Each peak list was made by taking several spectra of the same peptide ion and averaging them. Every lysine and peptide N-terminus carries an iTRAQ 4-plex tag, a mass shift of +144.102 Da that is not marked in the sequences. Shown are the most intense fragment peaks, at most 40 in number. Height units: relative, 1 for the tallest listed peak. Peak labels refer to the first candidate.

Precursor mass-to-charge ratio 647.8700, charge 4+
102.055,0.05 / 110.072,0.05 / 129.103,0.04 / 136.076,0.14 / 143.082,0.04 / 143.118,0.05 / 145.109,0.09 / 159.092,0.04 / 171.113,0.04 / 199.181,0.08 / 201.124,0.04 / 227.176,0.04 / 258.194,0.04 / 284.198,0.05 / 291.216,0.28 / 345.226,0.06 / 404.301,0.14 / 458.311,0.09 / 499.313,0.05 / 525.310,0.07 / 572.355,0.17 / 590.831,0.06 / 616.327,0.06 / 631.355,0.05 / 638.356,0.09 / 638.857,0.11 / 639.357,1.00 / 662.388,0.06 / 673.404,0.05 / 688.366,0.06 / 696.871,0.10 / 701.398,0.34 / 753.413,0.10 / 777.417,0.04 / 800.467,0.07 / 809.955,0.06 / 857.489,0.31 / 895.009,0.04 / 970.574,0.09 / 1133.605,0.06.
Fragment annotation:
291.22 → y1 +K
404.30 → y2 +L
662.39 → y4 +EE
777.42 → y5 +D
525.31 → y6++ +K
590.83 → y7++ +M
639.36 → y8++ +P
696.87 → y9++ +D
753.41 → y10++ +I
809.96 → y11++ +L
895.01 → y13++ +GL
258.19 → b1 +L
345.23 → b2 +S
458.31 → b3 +I
572.36 → b4 +N
701.40 → b5 +E
800.47 → b6 +V
857.49 → b7 +G
970.57 → b8 +L
673.40 → a5
143.12 → int. GL-CO
171.11 → int. GL
199.18 → int. LL-CO
201.12 → int. SI
227.18 → int. LL
284.20 → int. GLL
616.33 → int. DPMK
102.06 → imm E
145.11 → cleaved tag
Interpretation: LSINEVGLLIDPMKDEELK
Confidence: near certain
Next best: none found
Mods: only the fixed ones; Molecular formula: C107[13C]9H198N25[15N]3O35S; Intensity explained: 83%; Backbone bonds with an ion: 17 of 18; Taxon: Plasmodium falciparum

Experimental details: Organism of origin: Plasmodium falciparum. For these spectra the fragmentation method was HCD.